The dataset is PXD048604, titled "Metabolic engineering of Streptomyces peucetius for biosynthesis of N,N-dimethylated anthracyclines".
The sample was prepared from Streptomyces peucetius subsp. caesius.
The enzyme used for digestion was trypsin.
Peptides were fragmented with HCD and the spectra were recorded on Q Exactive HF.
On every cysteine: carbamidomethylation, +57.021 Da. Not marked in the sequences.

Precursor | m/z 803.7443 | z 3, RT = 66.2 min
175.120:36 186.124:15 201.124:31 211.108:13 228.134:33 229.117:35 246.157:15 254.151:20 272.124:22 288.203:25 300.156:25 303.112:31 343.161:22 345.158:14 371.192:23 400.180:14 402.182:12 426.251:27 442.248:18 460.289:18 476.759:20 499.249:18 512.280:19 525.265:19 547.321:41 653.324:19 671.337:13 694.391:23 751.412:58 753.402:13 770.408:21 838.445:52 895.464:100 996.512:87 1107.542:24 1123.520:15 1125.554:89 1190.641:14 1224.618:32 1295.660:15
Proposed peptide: VQDGVATVICAAVETGSGFSTLAR
ID confidence: 99%
Elemental formula: C102H169N29O36S; Share of listed intensity explained: 82%; Cleavages seen: 18 of 23; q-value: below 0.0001; Source protein: Molybdopterin-dependent oxidoreductase (OGH68_13400, A0ABY6IHM3); Protein's organism: Streptomyces peucetius; Observed mass: 2408.211 Da
Peaks accounted for: y1+ = 175.120; internal TV = 201.124; b2-NH3+ = 211.108; b2+ = 228.134; internal VE = 229.117; y2+ = 246.157; internal DGV = 272.124; internal AVE = 300.156; internal CAA = 303.112; b3+ = 343.161; internal ICA = 345.158; internal AAVE = 371.192; b4+ = 400.180; internal CAAV = 402.182; y4+ = 460.289; b5+ = 499.249; y5+ = 547.321; b7-H2O+ = 653.324; b7+ = 671.337; y6+ = 694.391; y7+ = 751.412; b8+ = 770.408; y8+ = 838.445; y9+ = 895.464; y10+ = 996.512; y11-H2O+ = 1107.542; y11+ = 1125.554; y12+ = 1224.618; y13+ = 1295.660